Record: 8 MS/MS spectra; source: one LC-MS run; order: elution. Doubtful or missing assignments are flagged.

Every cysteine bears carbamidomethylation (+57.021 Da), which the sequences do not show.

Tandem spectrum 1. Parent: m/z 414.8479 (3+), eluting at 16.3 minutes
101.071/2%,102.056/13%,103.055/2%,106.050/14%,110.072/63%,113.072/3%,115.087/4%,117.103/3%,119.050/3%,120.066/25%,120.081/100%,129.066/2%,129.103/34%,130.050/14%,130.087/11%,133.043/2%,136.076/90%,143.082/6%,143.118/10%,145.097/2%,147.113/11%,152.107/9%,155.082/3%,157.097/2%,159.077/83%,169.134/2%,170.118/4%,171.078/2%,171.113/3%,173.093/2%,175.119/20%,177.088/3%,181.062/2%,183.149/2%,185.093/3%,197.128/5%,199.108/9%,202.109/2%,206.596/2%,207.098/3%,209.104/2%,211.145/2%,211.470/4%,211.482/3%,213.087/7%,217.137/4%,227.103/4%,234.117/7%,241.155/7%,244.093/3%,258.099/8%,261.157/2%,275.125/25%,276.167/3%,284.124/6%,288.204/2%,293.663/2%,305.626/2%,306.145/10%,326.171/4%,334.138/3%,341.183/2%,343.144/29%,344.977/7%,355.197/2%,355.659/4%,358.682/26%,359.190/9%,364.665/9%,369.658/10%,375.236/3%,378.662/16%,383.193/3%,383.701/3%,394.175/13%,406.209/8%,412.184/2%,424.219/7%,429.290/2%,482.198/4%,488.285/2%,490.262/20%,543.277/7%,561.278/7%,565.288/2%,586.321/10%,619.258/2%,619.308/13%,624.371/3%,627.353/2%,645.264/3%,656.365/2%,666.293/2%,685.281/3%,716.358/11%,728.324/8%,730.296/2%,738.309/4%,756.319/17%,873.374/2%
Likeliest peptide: HHHTDGAYFGT
Match probability: 99%
Monoisotopic mass: 1241.5214 Da
Backbone bonds with an ion: 6 of 10
Organism: Homo sapiens
Measured neutral mass: 1241.522 Da
Specificity: one end was not made by the enzyme
Order not fixed by the main ion series: T4-G6, Y8-F9
Ion assignments: Imm-F 120.081, Imm-Y 136.076, y2-H2O 159.077, Imm-H 110.072, b6 2+ 343.144, y1 120.066, b2 275.125, b7 756.319, b7 2+ 378.662, b3-H2O 394.175, y1-H2O 102.056, y3-H2O 306.145, b7-H2O 2+ 369.658, a7 728.324, b7-H2O 738.309, internal DGA 244.093, b6 685.281, b6-H2O 2+ 334.138, y2 177.088, internal GA-CO 101.071, b3 2+ 206.596, b3 412.184, b5-H2O 2+ 305.626, internal GA 129.066

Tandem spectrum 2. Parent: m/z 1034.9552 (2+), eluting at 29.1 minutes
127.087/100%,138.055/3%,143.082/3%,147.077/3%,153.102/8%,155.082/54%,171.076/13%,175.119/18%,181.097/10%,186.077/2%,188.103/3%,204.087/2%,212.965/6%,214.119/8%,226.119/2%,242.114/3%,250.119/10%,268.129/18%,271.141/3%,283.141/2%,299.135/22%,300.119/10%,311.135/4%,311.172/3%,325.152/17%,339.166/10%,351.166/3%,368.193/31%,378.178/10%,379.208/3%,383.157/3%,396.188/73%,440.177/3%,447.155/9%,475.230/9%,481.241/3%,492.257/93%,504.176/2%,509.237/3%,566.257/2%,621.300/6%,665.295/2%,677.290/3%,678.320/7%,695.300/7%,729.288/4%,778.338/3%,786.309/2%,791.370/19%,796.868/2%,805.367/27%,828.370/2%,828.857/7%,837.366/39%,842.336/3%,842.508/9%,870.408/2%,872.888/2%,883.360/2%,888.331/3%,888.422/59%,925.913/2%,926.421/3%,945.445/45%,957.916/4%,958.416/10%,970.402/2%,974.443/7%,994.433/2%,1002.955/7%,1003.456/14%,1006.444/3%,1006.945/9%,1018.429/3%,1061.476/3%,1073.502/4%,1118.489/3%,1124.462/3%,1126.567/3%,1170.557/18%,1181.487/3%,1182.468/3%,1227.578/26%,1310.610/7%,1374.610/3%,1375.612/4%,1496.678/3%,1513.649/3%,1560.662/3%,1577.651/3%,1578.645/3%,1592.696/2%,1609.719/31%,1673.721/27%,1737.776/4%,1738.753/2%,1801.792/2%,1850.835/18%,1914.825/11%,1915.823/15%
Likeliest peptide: GPP(ox)GAP(ox)GEM(ox)GPQGPP(ox)GEP(ox)GFR
Match probability: 75%
Not ruled out: anything else - 25%
Measured neutral mass: 2067.896 Da
Ion assignments: a2 127.087, y4 492.257, b5 396.188, y8 888.422, b2 155.082, y9 945.445, y16 2+ 837.366, a5 368.193, y16-CH4SO 1609.719, y16-CH4SO 2+ 805.367, y16 1673.721, y12 1227.578, internal GAP(ox)G 299.135, y7 791.370, y19-CH4SO 1850.835, y1 175.119, y11 1170.557, b3 268.129, b4 325.152, y19 iso1 1915.823, prec-CH4SO 2+ iso1 1003.456, internal P(ox)G 171.076, y19 1914.825, internal PP(ox)GA 339.166, b3-H2O 250.119, b5-H2O 378.178, internal P(ox)GE 300.119, internal P(ox)GEM(ox) 447.155, y4-NH3 475.230, prec-CH4SO 2+ 1002.955, b8 695.300, y13-CH4SO 1310.610, y20-CH4SO 2+ 974.443, y6 678.320, y16-NH3 2+ 828.857, y5 621.300, y19 2+ 957.916, y10 1073.502, y18-CH4SO 1737.776, y13 iso1 1375.612, b17 iso1 1578.645, y13 1374.610, b6 509.237, y20 2+ 1006.444, b9 842.336, b8-H2O 677.290, internal P(ox)GA 242.114, internal P(ox)G-CO 143.082, b12 1124.462, y15-CH4SO 1496.678, y3 379.208, y15 1560.662, b9-CH4SO 778.338, y19-CH4SO 2+ iso1 926.421, b13 1181.487, b17-CH4SO 1513.649, a6 481.241, b17 1577.651, y17 2+ 872.888, b7 566.257, internal PQ 226.119, y8-H2O 870.408, y18 1801.792, internal GPQ 283.141, y19-CH4SO 2+ 925.913, internal P(ox)GEM(ox)G 504.176

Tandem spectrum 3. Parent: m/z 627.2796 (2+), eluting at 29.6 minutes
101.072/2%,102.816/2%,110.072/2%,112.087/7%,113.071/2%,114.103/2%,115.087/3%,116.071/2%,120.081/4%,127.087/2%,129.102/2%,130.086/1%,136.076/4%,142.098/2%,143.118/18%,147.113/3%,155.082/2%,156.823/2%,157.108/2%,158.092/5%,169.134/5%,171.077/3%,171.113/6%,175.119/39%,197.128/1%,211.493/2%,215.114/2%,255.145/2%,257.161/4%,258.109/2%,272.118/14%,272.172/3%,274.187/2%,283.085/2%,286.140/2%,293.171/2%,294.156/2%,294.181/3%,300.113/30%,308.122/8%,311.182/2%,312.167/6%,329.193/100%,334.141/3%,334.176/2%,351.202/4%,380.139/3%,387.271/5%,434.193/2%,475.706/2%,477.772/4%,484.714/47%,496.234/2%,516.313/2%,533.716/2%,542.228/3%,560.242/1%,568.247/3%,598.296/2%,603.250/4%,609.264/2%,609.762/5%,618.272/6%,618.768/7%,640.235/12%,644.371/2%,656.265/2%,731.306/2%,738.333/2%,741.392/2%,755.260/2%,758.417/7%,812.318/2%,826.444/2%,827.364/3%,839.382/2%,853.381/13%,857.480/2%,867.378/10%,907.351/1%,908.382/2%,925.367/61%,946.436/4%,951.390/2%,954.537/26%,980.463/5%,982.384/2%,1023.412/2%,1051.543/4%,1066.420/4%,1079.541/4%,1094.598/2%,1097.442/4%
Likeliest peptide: GLDGYQGPDGPR with a sodium ion in place of a proton (+21.982 Da); the site is not settled
Match probability: 90%
Organism: Homo sapiens
Measured neutral mass: 1252.545 Da
Ion assignments: y3 329.193, b9 925.367, y1 175.119, a2 143.118, b3 308.122, Imm-R-NH3 112.087, prec-NH3 2+ 618.768, prec-H2O 2+ 618.272, b2 171.113, y3-NH3 312.167, y1-NH3 158.092, Imm-Y 136.076, y9 946.436, y10-NH3 1066.420, y10 2+ 542.228, y2 272.172, internal GP-CO 127.087, y1-H2O 157.108, y2-NH3 255.145, internal GP 155.082, y3-H2O 311.182, y6 598.296, b6 656.265, b10 982.384, Imm-Q 101.072, y10-NH3 2+ 533.716, b9-H2O 907.351

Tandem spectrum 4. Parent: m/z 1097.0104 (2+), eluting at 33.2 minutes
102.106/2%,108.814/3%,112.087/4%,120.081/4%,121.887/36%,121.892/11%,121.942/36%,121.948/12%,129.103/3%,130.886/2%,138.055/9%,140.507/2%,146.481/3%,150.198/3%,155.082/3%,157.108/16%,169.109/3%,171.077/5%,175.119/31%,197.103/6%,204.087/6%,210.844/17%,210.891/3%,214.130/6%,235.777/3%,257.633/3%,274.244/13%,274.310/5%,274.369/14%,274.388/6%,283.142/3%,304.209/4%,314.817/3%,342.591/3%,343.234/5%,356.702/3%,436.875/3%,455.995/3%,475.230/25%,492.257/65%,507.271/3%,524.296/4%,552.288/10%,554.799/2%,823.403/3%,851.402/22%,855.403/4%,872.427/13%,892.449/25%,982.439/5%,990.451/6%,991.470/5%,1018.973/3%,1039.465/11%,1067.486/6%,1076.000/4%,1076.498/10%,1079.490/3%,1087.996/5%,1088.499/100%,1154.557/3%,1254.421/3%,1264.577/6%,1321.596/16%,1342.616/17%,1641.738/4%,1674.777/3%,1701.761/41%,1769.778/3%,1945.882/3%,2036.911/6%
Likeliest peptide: RGPP(ox)GAP(ox)GEMGPQGPPGEP(ox)GFR
Match probability: 70%
Not ruled out: anything else - 30%
Measured neutral mass: 2192.006 Da
Ion assignments: prec-NH3 2+ 1088.499, y4 492.257, b18 1701.761, y1 175.119, y4-NH3 475.230, b9 851.402, y13 1342.616, b14 1321.596, y1-H2O 157.108, y8 872.427, b11 1039.465, b6 552.288, b2 214.130, y21 2036.911, y20 2+ 990.451, b2-NH3 197.103, b13 1264.577, b10 982.439, prec-H2O 2+ 1087.996, internal P(ox)G 171.077, y8-NH3 855.403, a6 524.296, Imm-R-NH3 112.087, y16 1641.738, Imm-F 120.081, y11 1154.557, internal GP 155.082, y18 1769.778, a9 823.403, internal GPQ 283.142

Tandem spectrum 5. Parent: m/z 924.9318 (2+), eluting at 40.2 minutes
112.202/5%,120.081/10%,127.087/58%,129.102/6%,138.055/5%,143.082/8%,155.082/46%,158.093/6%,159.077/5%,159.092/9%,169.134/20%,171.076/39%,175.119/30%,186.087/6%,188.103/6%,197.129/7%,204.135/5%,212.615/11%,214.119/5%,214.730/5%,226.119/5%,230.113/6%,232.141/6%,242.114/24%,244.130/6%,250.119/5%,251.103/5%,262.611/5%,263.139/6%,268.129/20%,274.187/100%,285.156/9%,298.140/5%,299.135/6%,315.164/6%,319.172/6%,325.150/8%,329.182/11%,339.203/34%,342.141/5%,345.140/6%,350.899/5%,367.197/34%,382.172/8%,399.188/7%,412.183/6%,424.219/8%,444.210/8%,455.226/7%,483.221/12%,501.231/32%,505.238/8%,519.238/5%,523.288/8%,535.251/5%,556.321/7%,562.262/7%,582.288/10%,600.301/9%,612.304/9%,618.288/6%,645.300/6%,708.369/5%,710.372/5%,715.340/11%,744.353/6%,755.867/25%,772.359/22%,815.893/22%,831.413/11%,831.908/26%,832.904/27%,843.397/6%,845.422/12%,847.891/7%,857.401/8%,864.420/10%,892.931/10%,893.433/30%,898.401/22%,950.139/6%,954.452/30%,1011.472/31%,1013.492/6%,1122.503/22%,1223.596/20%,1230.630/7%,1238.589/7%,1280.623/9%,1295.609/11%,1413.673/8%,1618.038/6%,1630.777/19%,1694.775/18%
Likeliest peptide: GPP(ox)GPM(ox)GPP(ox)GLAGPP(ox)GESGR
Match probability: 50%
Not ruled out: GPP(ox)GP(ox)MGPP(ox)GLAGPP(ox)GESGR - 20%; anything else - 30%
The fragments leave the site open.
Measured neutral mass: 1847.849 Da
Ion assignments (first sequence): a2 127.087, b2 155.082, internal LAGP 339.203, y1 175.119, y18-CH4SO 2+ 815.893, y8 772.359, y13 1223.596, b3 268.129, y18-CH4SO 1630.777, y18 1694.775, y7 715.340, prec-CH4SO 2+ 892.931, y14 1280.623, y13 2+ 612.304, b4 325.150, y5 505.238, b7-CH4SO 562.262, y18 2+ 847.891, y2 232.141, y9 843.397, y1-NH3 158.093, y3 319.172, y11 1013.492, y6 618.288, internal AGP 226.119, b3-H2O 250.119

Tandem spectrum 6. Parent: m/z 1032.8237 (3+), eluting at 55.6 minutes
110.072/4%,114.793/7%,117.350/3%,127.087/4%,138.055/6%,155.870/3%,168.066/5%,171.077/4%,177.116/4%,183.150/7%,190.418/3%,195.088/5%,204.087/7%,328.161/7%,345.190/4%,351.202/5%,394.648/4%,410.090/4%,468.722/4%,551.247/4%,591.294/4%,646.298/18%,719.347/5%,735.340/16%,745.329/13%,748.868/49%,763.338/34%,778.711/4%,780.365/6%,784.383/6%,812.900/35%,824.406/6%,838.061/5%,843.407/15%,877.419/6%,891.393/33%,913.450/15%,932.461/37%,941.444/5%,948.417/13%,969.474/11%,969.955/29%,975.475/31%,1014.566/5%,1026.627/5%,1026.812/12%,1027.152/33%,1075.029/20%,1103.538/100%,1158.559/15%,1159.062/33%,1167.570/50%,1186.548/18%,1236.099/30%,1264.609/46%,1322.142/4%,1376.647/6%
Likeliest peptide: GDEGPIGHQGPIGQEGAP(ox)GRP(ox)GSPGLP(ox)GMP(ox)GR
Match probability: 20%
Not ruled out: GDEGPIGHQGPIGQEGAPGRP(ox)GSP(ox)GLP(ox)GMP(ox)GR - 15%; anything else - 65%
The fragments leave the site open.
Measured neutral mass: 3095.449 Da
Ion assignments (first sequence): y23 2+ 1103.538, y24 2+ 1167.570, y15 2+ 748.868, y26 2+ 1264.609, y29 3+ 932.461, y17 2+ 812.900, b8 763.338, y24-NH3 2+ 1159.062, b9 891.393, prec-NH3 3+ 1027.152, y30 3+ 975.475, y25 2+ 1236.099, y20 2+ 969.955, y22 2+ 1075.029, y6 646.298, a8 735.340, y9 913.450, b12 1158.559, b8-H2O 745.329, b10 948.417, prec-H2O 3+ 1026.812, y3-NH3 328.161, b29 2+ 1376.647, y16 2+ 784.383, y18 2+ 877.419, internal GH 195.088, y19 2+ 941.444, internal P(ox)G 171.077, b6-H2O 551.247, y3 345.190, Imm-H 110.072

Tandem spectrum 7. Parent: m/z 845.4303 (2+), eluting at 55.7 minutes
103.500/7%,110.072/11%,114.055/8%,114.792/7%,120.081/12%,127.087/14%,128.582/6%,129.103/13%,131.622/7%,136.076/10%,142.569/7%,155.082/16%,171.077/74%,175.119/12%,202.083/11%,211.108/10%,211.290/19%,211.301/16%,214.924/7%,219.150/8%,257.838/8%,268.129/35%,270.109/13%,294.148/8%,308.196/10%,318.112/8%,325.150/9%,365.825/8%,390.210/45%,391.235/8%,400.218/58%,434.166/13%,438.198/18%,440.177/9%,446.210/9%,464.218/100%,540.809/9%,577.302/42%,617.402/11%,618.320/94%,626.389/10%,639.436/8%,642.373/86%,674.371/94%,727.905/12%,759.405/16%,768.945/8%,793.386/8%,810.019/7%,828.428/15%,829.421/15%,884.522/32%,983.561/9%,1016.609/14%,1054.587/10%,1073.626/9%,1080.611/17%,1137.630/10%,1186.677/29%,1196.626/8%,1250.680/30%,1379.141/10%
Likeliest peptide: GDP(ox)GPP(ox)GPPPVILP(ox)GM(ox)K
Match probability: 75%
Not ruled out: anything else - 25%
Measured neutral mass: 1688.846 Da
Ion assignments: y4 464.218, y13 2+ 674.371, y13-CH4SO 2+ 642.373, y4-CH4SO 400.218, y5 577.302, internal P(ox)GP 268.129, y12 1250.680, y12-CH4SO 1186.677, internal P(ox)GPP(ox)G 438.198, y10 1080.611, y15 2+ 759.405, y10-CH4SO 1016.609, y1-H2O 129.103, internal PPPVIL 617.402, y11 1137.630, y6-CH4SO 626.389, y9 983.561, y10 2+ 540.809, b5 440.177, internal GPP(ox)G 325.150, y4-H2O 446.210, internal PPPV 391.235, internal P(ox)GM(ox) 318.112, y2 294.148

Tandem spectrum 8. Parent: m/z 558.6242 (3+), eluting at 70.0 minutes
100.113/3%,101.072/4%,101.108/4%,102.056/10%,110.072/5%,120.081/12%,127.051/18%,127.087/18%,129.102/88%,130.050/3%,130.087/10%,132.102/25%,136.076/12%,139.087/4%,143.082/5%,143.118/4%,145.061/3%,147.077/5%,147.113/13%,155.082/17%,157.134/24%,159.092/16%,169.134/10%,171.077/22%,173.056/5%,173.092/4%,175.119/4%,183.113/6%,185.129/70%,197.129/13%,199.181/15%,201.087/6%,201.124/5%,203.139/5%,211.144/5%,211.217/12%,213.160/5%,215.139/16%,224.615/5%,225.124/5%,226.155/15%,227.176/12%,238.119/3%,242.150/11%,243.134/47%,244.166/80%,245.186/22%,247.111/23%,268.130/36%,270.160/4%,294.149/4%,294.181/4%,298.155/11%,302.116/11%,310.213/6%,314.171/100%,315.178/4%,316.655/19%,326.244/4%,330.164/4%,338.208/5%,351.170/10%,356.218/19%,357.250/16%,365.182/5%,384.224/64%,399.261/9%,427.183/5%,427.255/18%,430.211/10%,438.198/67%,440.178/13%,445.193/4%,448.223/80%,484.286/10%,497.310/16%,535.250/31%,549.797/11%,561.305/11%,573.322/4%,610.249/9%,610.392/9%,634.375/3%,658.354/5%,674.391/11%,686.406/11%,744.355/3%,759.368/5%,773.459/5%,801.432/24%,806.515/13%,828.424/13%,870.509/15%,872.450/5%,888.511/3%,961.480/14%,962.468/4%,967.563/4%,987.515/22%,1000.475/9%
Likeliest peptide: GDP(ox)GPP(ox)GPPPVILPGM(ox)K
Match probability: 35%
Not ruled out: anything else - 65%
Measured neutral mass: 1672.851 Da
Ion assignments: y1-H2O 129.102, y4 448.223, y4-CH4SO 384.224, y5-CH4SO 497.310, y8 870.509, y8-CH4SO 806.515, y1 147.113, b5 440.178, y6 674.391, y5 561.305, y3 351.170, y9 2+ 484.286, y1-NH3 130.087, y4-H2O 430.211, y6-CH4SO 610.392, b11 1000.475, b7 610.249, y4 2+ 224.615, y7 773.459, b2 173.056, Imm-K 101.108, y2 294.149, y9 967.563, a2 145.061

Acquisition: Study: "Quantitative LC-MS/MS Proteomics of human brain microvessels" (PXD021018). In terms of species, the sample is from Homo sapiens. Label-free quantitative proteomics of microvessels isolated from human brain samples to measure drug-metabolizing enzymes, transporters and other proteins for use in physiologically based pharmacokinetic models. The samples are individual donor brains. Experimental condition: material: brain microvessels; extract: tryptic peptides (FASP). Protease: trypsin. Spectra were acquired by HCD fragmentation; the instrument was Q Exactive HF.